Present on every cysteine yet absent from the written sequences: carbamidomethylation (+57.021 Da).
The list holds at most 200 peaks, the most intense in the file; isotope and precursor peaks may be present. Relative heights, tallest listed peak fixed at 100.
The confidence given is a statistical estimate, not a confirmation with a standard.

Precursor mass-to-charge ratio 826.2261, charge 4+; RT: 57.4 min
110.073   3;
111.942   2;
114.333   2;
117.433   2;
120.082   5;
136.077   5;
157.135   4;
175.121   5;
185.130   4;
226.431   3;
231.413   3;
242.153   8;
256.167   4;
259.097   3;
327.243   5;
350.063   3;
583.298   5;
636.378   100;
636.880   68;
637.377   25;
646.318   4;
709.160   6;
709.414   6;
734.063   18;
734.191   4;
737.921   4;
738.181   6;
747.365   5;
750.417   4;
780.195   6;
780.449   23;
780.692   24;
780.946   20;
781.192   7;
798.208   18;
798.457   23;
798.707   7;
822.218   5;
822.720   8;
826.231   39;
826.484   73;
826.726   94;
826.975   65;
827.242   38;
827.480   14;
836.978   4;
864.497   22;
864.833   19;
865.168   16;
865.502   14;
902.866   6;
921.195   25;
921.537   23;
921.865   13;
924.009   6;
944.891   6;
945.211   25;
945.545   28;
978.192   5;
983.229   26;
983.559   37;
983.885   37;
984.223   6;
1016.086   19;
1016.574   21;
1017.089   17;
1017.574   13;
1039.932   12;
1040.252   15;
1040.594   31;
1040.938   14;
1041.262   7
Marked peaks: 175.12 y1 +R, 636.38 y11^2, 750.42 y13^2 +LD, 864.50 y22^3, 921.20 y24^3 +GL, 944.89 y25^3 +A, 983.23 y26^3 +D, 1039.93 y28^3 +GL, 780.20 y28^4, 185.13 b2 +LA, 242.15 b3 +G, 1016.09 b19^2, 798.46 y7-18, 157.14 a2, 826.23 precursor^4, 110.07 imm. H, 636.88 y11^2 isotope, 637.38 y11^2 2nd isotope, 780.45 y28^4 isotope, 826.48 precursor^4 isotope, 864.83 y22^3 isotope, 865.17 y22^3 2nd isotope, 865.50 y22^3 3rd isotope, 921.54 y24^3 isotope, 921.87 y24^3 2nd isotope, 983.56 y26^3 isotope, 983.89 y26^3 2nd isotope, 984.22 y26^3 3rd isotope
Interpretation: LAGLDAGLHQLHVRLHALDTRVVELTQGLR
ID confidence: good, 90%
Close rivals: n/a
Molecular formula: C145H245N47O41 | Calculated mass: 3300.8531 Da | Error: +6.7 ppm | Share of listed intensity explained: 53% | Protein: C-type lectin domain family 11 member A (CLEC11A, Q9Y240) | Species: Homo sapiens

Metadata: The sample originates from Homo sapiens. Cleavage enzyme: trypsin. The fragmentation method was HCD.